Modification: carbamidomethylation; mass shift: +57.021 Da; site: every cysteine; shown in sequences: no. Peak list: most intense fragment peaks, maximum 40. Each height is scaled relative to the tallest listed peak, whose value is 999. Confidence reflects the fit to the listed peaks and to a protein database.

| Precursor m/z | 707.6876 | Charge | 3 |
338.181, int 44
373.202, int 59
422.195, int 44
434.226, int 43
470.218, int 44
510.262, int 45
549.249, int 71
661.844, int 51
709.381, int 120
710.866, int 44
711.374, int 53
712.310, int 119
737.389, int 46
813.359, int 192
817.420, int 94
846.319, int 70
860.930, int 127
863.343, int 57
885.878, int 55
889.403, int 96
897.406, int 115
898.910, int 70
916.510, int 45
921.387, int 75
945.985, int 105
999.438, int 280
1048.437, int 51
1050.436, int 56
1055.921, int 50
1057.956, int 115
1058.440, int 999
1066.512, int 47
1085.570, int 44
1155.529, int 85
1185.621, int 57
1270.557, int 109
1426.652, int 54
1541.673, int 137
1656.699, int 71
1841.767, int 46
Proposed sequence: TEGISPDVHTYNALITAYR
Confidence in the match: very likely
Modifications: none
Molecular formula: C94H145N25O31
Theoretical neutral mass: 2120.0538 Da
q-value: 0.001
Neutral mass: 2120.041 Da
Assigned peaks:
  338.181 y2
  470.218 b5-H2O
  510.262 y4
  661.844 y11++
  711.374 y12++
  817.420 y14++
  860.930 y15++
  945.985 y17++
  1185.621 y10

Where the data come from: Sample: Arabidopsis thaliana. Conditions of this sample: extract: IgG bead affinity purification, in-gel tryptic digest. Protein digestion was performed with trypsin. MS instrument: maXis.